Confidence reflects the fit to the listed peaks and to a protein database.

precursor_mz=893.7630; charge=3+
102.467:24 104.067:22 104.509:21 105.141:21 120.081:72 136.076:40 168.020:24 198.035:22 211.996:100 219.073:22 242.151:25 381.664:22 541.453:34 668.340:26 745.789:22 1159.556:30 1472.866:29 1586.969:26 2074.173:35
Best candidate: ITTNTKYEGNNVVEDVDPNDVGTGK (0.60)
Fragment annotation: 136.076 -> immonium Y; 668.340 -> b12^2; 1159.556 -> b21^2

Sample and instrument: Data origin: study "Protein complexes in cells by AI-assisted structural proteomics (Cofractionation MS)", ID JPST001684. Derived from Bacillus subtilis subsp. subtilis str. 168. Conditions of this sample: strain: 168. Protease: trypsin. Acquisition instrument: Q Exactive.